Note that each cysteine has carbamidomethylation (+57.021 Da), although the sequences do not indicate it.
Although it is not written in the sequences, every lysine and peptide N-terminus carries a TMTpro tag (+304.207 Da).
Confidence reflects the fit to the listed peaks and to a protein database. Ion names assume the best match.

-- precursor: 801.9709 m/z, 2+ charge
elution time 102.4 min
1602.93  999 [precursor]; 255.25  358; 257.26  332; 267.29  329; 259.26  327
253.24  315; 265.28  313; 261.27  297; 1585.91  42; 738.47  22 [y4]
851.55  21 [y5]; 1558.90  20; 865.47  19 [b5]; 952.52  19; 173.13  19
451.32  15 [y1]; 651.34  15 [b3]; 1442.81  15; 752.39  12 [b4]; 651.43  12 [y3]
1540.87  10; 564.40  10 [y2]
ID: MNTTLSSLK, high
Modifications: only the fixed ones; Elemental formula: C57[13C]14H125N13[15N]4O21S; Theoretical neutral mass: 1601.9308 Da; Error: -2.2 ppm; Intensity explained: 32%; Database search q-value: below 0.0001; From protein: Phospholipase A2 (Pla2g4a, G3GWV5); Protein positions: 308-316; Taxon: Cricetulus griseus; Residues the ladder does not order: M1-T3

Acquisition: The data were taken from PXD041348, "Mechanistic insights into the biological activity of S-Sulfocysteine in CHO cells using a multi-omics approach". Sample source (organism): Cricetulus griseus. The sample: run type: fraction series; strain: CHO-K1 GS; material: cells; extract: tryptic peptides, high pH reversed-phase fraction; fraction: fraction 4. Peptides were generated by digestion with trypsin. MS instrument: timsTOF Pro.